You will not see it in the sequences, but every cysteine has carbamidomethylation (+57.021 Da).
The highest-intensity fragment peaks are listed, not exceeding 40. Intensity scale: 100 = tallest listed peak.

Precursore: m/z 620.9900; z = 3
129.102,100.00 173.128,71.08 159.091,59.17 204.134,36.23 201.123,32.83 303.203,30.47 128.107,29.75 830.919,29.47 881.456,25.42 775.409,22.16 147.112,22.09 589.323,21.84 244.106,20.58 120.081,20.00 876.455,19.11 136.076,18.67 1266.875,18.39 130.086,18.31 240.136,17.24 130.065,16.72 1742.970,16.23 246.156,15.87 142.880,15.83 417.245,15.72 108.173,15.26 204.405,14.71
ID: VTGWGNLKETWTANVGK - 0.99
Mods: none
Molecular formula: C84H129N23O25
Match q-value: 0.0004
Protein match: Prothrombin (F2, P00734)
Residues: 501-517
Precursor neutral mass: 1859.948 Da
Matched peaks: 129.102 = y1-H2O; 130.086 = y1-NH3; 147.112 = y1; 159.091 = Imm-W; 173.128 = a2; 201.123 = b2; 204.134 = y2; 240.136 = b3-H2O; 244.106 = GW internal; 303.203 = y3; 417.245 = y4; 589.323 = y6; 775.409 = y7; 830.919 = y15++; 876.455 = y8; 881.456 = y16++

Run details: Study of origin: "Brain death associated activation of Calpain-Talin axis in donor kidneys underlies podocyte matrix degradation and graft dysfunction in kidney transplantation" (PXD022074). Material from Homo sapiens was analysed. Experimental condition: run type: fraction series; material: kidney cortex biopsy, pooled; fraction: gel slice 10. Enzyme: trypsin. Mass spectrometer used: Q Exactive HF.